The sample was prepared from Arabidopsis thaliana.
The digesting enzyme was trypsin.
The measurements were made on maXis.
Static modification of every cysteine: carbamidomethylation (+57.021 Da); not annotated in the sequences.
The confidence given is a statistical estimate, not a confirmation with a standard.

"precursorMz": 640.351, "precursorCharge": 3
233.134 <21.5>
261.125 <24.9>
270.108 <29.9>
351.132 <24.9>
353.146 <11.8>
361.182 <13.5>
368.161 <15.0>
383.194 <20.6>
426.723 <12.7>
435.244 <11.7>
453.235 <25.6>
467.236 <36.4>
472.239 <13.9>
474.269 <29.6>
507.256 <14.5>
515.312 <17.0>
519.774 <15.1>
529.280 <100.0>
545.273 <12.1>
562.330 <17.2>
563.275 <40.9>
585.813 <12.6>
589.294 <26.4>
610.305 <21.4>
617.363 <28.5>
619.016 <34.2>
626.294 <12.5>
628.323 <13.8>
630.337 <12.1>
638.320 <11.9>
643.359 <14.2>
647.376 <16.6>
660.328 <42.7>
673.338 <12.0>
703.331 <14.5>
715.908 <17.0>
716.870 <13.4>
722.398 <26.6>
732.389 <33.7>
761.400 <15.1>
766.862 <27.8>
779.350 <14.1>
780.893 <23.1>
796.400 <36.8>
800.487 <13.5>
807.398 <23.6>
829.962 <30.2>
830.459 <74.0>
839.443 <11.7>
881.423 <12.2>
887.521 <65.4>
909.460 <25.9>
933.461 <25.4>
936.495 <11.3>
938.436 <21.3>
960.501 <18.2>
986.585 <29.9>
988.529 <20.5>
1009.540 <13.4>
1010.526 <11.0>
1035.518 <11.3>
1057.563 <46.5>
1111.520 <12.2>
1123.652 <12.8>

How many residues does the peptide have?
Length: 17 residues.

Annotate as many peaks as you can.
y7 = 800.487; y8 = 887.521; y9 = 986.585; y10 = 1123.652; y10^2+ = 562.330; y12^2+ = 647.376; y13^2+ = 715.908; y15^2+ = 829.962; b2 = 261.125; b5 = 626.294; b7 = 796.400; b8 = 933.461; b8^2+ = 467.236; b12^2+ = 660.328; b13^2+ = 716.870; b14^2+ = 780.893; a2 = 233.134; parent-CH4SO^3+ = 619.016

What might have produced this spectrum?
M[Oxidation]IDLHGLHVSEALQVLK, 99%